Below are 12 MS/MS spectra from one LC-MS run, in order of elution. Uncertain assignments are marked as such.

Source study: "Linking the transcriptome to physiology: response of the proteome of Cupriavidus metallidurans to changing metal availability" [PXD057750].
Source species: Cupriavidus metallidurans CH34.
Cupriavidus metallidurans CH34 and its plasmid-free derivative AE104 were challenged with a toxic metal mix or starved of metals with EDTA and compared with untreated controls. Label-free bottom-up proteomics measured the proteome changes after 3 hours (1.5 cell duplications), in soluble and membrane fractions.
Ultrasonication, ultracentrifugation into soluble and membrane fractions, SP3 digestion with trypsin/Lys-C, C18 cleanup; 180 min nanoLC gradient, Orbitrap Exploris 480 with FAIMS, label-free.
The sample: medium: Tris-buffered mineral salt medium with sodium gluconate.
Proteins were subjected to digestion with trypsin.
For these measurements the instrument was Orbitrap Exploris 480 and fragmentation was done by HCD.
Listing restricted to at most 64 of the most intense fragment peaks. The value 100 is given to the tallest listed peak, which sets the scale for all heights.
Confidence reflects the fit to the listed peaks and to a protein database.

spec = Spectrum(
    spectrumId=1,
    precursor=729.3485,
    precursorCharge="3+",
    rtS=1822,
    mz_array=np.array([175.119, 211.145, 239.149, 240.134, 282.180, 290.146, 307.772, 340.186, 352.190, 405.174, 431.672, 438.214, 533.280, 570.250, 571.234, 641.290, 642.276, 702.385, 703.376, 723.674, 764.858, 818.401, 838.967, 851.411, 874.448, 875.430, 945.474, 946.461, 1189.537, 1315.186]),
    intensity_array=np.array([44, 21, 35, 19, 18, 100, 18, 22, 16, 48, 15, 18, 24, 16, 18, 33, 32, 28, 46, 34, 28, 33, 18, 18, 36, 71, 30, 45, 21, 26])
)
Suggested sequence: QKDTDAPIENEAGNGLKN[Deamidated]DR
Confidence in the match: very likely
Bond coverage: 6 of 19 | Order taken from the database: Q1-E11, G13-N14, G15-K17
Annotated peaks: y1 175.119, int. PI 211.145, b2-H2O 239.149, b2-NH3 240.134, int. API 282.180, y2 290.146, int. PIE 340.186, y6++ 352.190, y3 405.174, b5-H2O 570.250, b5-NH3 571.234, b6-H2O 641.290, b6-NH3 642.276, y6 703.376, parent-NH3+++ 723.674, y8 874.448, y9 945.474

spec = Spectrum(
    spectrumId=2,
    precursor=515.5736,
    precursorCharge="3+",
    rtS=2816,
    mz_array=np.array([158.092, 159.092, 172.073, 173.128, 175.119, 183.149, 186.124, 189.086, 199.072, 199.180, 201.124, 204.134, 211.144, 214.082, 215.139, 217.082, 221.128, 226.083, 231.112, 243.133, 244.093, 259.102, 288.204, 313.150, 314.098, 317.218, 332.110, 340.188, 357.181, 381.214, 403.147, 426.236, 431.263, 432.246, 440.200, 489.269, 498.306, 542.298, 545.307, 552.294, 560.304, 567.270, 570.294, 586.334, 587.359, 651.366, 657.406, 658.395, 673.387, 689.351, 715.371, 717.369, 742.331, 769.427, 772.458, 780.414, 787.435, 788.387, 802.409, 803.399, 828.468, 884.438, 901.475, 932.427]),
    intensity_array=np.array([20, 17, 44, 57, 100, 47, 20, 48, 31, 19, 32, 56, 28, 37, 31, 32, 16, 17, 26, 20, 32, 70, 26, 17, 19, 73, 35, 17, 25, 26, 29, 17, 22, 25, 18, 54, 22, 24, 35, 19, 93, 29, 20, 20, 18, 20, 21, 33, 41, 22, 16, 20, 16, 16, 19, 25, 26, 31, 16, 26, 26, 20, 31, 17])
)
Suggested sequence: DTDAPIENEAGN[Deamidated]GLK
Confidence in the match: near certain
Bond coverage: 10 of 14 | Order taken from the database: D1-T2, P5-I6, G13-K15
Annotated peaks: a2 189.086, b2-H2O 199.072, b2 217.082, int. AGN[Deamidated] 244.093, b3-H2O 314.098, y3 317.218, b3 332.110, int. PIE 340.188, b4 403.147, y4 432.246, y5 489.269, y6 560.304, y7 689.351, b7 742.331, y8 803.399, y9 932.427

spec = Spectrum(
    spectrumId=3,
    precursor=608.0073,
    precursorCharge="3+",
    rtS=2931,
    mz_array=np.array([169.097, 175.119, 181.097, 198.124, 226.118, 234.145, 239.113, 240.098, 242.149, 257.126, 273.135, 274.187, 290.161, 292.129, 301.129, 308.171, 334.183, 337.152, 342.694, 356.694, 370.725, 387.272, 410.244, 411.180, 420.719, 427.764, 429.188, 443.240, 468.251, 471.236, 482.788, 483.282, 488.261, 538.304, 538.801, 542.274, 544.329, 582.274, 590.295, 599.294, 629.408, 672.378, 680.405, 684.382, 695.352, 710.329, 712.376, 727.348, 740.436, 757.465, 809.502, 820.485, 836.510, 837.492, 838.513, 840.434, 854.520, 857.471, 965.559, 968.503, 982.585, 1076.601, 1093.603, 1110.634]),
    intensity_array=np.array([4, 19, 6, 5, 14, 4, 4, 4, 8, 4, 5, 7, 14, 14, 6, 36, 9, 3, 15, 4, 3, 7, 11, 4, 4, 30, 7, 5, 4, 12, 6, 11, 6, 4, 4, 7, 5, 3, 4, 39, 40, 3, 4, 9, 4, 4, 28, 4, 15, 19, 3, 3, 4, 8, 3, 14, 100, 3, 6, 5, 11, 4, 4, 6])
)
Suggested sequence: GLHYQIQQPQGK[Carbamidomethyl]LVR
Confidence in the match: likely
Annotated peaks: y1 175.119, int. QP-CO 198.124, int. QP 226.118, int. QI 242.149, int. QQ 257.126, int. HY-CO 273.135, y2 274.187, b3-H2O 290.161, int. YQ 292.129, int. HY 301.129, b3 308.171, b6++ 356.694, y6-NH3++ 370.725, y3 387.272, b7++ 420.719, y7++ 427.764, int. HYQ 429.188, a4 443.240, b4 471.236, y8-NH3++ 483.282, int. LHYQ 542.274, b5 599.294, y5 629.408, int. PQGK[Carbamidomethyl]LV 680.405, a6 684.382, b6-NH3 695.352, b6 712.376, y6-NH3 740.436, y6 757.465, y7-NH3 837.492, b7 840.434, y7 854.520, y8-NH3 965.559, b8 968.503, y8 982.585, y9-NH3 1093.603, y9 1110.634

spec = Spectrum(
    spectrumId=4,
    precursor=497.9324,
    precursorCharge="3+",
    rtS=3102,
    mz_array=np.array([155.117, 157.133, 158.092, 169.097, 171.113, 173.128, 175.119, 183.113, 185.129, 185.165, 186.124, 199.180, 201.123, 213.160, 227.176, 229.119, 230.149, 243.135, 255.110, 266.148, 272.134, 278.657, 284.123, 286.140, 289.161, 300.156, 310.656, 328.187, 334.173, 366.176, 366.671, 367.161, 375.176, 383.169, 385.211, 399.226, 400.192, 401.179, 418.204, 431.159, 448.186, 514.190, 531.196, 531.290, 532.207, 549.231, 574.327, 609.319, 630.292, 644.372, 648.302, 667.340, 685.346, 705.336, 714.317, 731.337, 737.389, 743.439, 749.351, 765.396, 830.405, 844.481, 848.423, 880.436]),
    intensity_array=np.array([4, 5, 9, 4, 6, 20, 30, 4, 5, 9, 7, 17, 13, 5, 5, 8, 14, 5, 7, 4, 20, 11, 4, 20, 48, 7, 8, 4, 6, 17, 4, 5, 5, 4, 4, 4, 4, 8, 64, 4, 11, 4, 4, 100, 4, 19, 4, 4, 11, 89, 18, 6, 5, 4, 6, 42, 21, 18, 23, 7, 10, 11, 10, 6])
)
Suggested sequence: [Carbamidomethyl]-M[Oxidation]DKTVTVLIENR
Confidence in the match: toss-up
Competing matches: M[Oxidation]DK[Carbamidomethyl]TVTVLIENR (long shot)
Positional isomers that this scan does not fully resolve.
Annotated peaks for the first candidate: y1-NH3 158.092, int. TV-CO 173.128, y1 175.119, int. TV-H2O 183.113, int. VL-CO 185.165, int. LI-CO 199.180, int. TV 201.123, int. VL 213.160, int. LI 227.176, int. KT 230.149, int. IE 243.135, y4++ 266.148, y2-NH3 272.134, y2 289.161, b6-H2O++ 366.176, b6++ 375.176, y3-H2O 400.192, y3-NH3 401.179, y3 418.204, b3-NH3 431.159, b3 448.186, y4 531.290, b4-NH3 532.207, b4 549.231, b5-H2O 630.292, y5 644.372, b5 648.302, b6-CH4SO 685.346, b6-H2O 731.337, y6 743.439, b6 749.351, b7-H2O 830.405, y7 844.481, b7 848.423

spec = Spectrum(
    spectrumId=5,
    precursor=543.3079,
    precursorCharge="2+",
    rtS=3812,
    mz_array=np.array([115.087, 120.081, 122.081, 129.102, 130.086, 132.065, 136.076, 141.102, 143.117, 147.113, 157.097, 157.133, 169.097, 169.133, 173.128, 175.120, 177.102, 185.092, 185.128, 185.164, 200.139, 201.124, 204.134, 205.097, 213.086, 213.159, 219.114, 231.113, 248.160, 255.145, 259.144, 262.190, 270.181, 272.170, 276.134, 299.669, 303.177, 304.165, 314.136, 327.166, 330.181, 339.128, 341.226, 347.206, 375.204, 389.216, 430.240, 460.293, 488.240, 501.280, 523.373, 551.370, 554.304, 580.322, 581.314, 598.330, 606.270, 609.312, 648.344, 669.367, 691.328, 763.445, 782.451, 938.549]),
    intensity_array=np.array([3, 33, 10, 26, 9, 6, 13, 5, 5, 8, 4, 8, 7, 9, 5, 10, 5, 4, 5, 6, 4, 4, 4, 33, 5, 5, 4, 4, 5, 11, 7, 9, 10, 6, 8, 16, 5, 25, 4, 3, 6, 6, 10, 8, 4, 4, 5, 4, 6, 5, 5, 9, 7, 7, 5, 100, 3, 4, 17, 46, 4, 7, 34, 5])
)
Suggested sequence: FGVLAPAGTPR
Confidence in the match: near certain
Bond coverage: 9 of 10 | Order taken from the database: G8-T9
Annotated peaks: imm F 120.081, int. GV-CO 129.102, int. AP-CO 141.102, int. GV 157.097, int. LA-CO 157.133, int. AP 169.097, y1 175.120, a2 177.102, int. LA 185.128, int. VL-CO 185.164, b2 205.097, int. VL 213.159, y2-NH3 255.145, int. GVL 270.181, y2 272.170, y6++ 299.669, b3 304.165, int. PAGT 327.166, y4 430.240, y5 501.280, y6-H2O 580.322, y6 598.330, y7 669.367, y8 782.451, y10 938.549

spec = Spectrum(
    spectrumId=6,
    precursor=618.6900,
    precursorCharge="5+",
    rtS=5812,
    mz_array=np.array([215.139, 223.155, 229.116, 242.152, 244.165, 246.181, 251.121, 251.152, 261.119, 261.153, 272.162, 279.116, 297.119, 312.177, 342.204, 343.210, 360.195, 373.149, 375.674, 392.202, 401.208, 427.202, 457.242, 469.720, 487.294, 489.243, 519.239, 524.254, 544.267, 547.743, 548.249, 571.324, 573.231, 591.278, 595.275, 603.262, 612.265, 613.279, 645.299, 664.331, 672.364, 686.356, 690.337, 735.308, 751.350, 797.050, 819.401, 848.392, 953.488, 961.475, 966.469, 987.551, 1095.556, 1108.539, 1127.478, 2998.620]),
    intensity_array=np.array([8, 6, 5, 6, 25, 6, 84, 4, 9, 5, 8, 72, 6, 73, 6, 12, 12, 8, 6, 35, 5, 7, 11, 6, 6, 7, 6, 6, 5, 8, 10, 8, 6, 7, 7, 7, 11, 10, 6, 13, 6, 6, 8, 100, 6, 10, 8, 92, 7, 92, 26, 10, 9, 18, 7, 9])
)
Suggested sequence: GEWAEQPDFREPPLTLEGTADHWN[Deamidated]HR
Confidence in the match: very likely
Bond coverage: 10 of 25 | Order taken from the database: G1-W3, A4-E5, P7-L16, T19-D21, H25-R26
Annotated peaks: y2 312.177, b3 373.149, y5++ 375.674, y3 427.202, y8++ 519.239, y9++ 547.743, y9++ isotope 548.249, b5 573.231, y4-H2O 595.275, y10-H2O++ 603.262, y10++ 612.265, y4 613.279, y20+++ 797.050

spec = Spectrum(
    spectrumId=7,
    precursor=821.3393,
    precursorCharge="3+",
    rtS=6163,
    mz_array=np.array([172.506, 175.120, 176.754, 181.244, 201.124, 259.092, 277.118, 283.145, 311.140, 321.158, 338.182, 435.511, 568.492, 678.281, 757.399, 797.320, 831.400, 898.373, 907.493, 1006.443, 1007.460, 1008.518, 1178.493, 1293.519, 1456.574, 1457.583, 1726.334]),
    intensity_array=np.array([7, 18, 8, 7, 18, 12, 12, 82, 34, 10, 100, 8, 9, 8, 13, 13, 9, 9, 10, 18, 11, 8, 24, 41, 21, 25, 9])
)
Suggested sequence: YFEEVGGSHYN[Deamidated]GDC[Carbamidomethyl]FVFDYR
Confidence in the match: very likely
Bond coverage: 8 of 19 | Order taken from the database: Y1-F2, E3-S8, G12-D13, C14-D18
Annotated peaks: y1 175.120, int. EE 259.092, int. FE 277.118, a2 283.145, b2 311.140, y2-NH3 321.158, y2 338.182, y12++ 797.320, b9 1006.443, y9 1178.493, y10 1293.519, b13 1456.574, b13 isotope 1457.583

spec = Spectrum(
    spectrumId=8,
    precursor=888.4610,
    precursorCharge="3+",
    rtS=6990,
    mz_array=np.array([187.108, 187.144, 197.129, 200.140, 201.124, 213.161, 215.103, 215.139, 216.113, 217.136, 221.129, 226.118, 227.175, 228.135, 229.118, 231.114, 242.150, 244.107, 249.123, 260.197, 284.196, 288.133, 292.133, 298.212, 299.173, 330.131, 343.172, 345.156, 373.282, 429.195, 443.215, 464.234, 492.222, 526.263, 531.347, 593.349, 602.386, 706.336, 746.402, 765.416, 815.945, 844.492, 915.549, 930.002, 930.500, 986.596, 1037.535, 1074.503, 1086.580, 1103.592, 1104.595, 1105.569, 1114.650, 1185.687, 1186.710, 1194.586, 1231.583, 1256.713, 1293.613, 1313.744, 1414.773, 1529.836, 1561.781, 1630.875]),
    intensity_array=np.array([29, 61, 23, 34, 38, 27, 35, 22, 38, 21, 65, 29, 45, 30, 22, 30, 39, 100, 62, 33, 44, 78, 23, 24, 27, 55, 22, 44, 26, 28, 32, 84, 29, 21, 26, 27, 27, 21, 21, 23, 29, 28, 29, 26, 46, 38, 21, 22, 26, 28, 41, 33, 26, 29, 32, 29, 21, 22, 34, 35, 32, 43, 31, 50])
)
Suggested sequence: FTGWVDVDLTDTGAAQAK[Carbamidomethyl]QAGTLLK
Confidence in the match: likely
Annotated peaks: int. VD-CO 187.108, y3++ 187.144, int. LT-H2O 197.129, int. DL-CO 201.124, int. VD 215.103, int. LT 215.139, int. GW-CO 216.113, a2 221.129, int. LL 227.175, int. DL 229.118, b2-H2O 231.114, int. GW 244.107, b2 249.123, y2 260.197, b3-H2O 288.133, int. DVD 330.131, int. TGW 345.156, y3 373.282, int. VDVD 429.195, int. DVDL 443.215, b4 492.222, y5 531.347, y11++ 593.349, y6 602.386, y15++ 765.416, y16++ 815.945, y8 915.549, y18++ 930.002, y18++ isotope 930.500, y9 986.596, y21++ 1086.580, y10 1114.650, y11 1185.687, b11-H2O 1231.583, y12 1256.713, y13 1313.744, y14 1414.773, y15 1529.836, y16 1630.875

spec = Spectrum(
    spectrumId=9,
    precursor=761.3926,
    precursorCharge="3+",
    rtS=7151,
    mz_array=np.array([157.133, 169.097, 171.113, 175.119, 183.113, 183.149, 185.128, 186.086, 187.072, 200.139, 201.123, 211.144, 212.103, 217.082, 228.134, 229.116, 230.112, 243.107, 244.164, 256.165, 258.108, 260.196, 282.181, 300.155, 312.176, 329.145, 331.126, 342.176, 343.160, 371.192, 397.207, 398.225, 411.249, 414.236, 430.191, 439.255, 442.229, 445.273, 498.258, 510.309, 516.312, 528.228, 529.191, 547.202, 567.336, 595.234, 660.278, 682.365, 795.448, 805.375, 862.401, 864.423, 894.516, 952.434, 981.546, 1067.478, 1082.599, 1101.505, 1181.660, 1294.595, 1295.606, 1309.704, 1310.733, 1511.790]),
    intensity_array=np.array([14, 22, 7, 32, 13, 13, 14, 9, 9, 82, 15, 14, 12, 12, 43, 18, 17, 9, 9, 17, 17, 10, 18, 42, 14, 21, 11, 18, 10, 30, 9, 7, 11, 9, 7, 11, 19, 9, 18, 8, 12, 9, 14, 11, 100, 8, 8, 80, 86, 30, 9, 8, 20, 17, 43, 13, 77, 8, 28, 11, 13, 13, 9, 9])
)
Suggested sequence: AALDALSESDGAVTSVLN[Deamidated]GVVHR
Confidence in the match: near certain
Bond coverage: 17 of 22 | Order taken from the database: A1-L3, S7-E8, S9-D10, G11-A12
Annotated peaks: int. AL-CO 157.133, int. AV 171.113, y1 175.119, int. LS-H2O 183.113, int. AL 185.128, int. DA 187.072, int. LS 201.123, int. SE 217.082, int. GAV 228.134, int. LD 229.116, b3 256.165, int. ALD 300.155, y2 312.176, int. SDGA 331.126, int. DGAV 343.160, b4 371.192, y7++ 398.225, y3 411.249, a5 414.236, y8-NH3++ 439.255, b5 442.229, y4 510.309, y5 567.336, y6 682.365, y7 795.448, y17++ 864.423, y8 894.516, y9 981.546, y10 1082.599, b12 1101.505, y11 1181.660, y13 1309.704, y15 1511.790

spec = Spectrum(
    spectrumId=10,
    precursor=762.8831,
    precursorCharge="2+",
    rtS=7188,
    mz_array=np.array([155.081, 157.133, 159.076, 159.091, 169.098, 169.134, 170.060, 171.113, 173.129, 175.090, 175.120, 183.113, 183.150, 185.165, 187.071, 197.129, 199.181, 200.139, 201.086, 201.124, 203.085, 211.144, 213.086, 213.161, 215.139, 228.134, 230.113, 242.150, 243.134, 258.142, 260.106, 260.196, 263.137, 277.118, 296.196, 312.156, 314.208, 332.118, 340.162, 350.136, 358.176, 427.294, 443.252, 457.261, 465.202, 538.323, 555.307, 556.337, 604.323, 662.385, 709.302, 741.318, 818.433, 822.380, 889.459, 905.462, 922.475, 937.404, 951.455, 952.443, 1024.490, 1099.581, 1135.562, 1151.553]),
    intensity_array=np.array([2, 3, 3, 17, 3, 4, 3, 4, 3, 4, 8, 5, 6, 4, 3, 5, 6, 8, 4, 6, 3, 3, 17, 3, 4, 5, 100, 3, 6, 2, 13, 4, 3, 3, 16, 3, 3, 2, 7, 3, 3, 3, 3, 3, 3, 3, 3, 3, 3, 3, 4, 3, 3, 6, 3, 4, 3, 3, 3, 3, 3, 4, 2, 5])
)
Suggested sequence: VTIIEFSDYVQPN
Confidence in the match: near certain
Bond coverage: 7 of 12 | Order taken from the database: V1-T2, F6-D8, Y9-V10, P12-N13
Annotated peaks: a2 173.129, b2-H2O 183.113, int. TI-H2O 197.129, int. VQ-CO 200.139, b2 201.124, y2-NH3 213.086, int. TI 215.139, int. VQ 228.134, y2 230.113, int. IE 243.134, int. EF 277.118, b3-H2O 296.196, b3 314.208, y3-H2O 340.162, int. FSD 350.136, y3 358.176, b4 427.294, int. SDYV 465.202, b5-H2O 538.323, b5 556.337, b8 905.462

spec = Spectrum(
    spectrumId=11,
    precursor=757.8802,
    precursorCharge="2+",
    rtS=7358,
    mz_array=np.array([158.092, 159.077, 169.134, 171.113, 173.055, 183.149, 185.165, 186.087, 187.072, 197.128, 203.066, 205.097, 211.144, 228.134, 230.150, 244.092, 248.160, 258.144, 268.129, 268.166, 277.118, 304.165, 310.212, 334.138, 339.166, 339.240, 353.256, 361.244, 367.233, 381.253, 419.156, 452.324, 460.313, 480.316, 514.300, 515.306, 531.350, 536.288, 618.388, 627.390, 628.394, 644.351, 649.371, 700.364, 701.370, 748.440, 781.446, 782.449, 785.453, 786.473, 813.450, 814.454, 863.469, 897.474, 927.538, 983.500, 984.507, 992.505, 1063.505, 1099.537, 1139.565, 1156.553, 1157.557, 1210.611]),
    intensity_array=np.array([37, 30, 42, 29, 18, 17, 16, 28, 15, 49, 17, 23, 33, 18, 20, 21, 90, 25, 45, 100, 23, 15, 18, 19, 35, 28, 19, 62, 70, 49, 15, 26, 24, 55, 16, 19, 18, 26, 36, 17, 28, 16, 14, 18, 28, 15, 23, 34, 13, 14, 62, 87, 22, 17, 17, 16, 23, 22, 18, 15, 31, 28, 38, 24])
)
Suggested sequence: no peptide assigned

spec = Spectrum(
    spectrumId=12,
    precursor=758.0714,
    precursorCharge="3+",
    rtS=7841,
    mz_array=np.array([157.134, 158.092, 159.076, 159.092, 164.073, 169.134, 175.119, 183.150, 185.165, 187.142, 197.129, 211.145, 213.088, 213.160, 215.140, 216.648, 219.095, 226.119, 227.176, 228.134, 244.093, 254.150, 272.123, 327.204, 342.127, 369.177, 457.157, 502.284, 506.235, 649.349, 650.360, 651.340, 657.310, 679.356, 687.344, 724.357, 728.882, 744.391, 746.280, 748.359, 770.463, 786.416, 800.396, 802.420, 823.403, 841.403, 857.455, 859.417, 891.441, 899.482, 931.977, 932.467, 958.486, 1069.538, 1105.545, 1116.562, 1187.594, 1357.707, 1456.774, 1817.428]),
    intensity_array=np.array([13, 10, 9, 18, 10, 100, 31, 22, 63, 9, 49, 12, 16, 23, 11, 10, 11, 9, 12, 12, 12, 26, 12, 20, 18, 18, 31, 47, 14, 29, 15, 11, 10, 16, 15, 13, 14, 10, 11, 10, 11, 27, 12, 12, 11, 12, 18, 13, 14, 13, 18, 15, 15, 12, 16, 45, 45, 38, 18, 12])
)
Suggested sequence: VIPVGDSFVGLAGTTAHFPVMR picked at isotope +1
Confidence in the match: near certain
Bond coverage: 13 of 21 | Order taken from the database: V1-I2, P3-V4, G5-S7, G10-L11, G13-T14, P19-M21
Annotated peaks: y1-NH3 158.092, int. GT 159.076, int. PV-CO 169.134, y1 175.119, int. IP-CO 183.150, a2 185.165, int. PV 197.129, int. IP 211.145, b2 213.160, int. PVG 254.150, int. VGD 272.123, int. PVGD 369.177, y4 502.284, y5 649.349, b7-H2O 650.360, y13++ 679.356, y14++ 728.882, y6 786.416, y15++ 802.420, y7 857.455, y18++ 931.977, y8 958.486, y10 1116.562, y11 1187.594, y13 1357.707, y14 1456.774